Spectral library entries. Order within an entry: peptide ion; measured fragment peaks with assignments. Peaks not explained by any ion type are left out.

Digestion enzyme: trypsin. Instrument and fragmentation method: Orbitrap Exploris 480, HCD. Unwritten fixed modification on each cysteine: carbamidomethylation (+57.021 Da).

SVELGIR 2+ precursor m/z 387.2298
[143.118,5] (internal LG-CO),
[158.092,3] (y1-NH3),
[159.113,100] (a2),
[171.113,3] (internal LG),
[175.119,12] (y1),
[187.108,21] (b2),
[201.123,3] (internal VE-CO),
[229.119,2] (internal VE),
[271.177,2] (y2-NH3),
[288.203,2] (y2),
[300.155,3] (internal ELG),
[316.150,3] (b3),
[328.198,5] (y3-NH3),
[345.224,19] (y3),
[441.282,2] (y4-NH3),
[458.308,27] (y4),
[569.341,10] (y5-H2O),
[587.350,79] (y5),
[686.419,2] (y6)
Assignment confidence: 99%

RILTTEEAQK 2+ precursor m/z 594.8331
[112.087,8] (Imm-R-NH3),
[129.102,100] (y1-H2O),
[130.086,61] (y1-NH3),
[147.113,87] (y1),
[257.162,9] (y2-H2O),
[258.146,23] (y2-NH3),
[346.208,7] (y3),
[585.375,7] (b5),
[586.322,20] (parent-NH3++),
[714.415,20] (b6),
[815.462,8] (a7),
[843.458,48] (b7),
[914.495,30] (b8),
[1014.562,10] (a9),
[1042.553,18] (b9)
Assignment confidence: 98%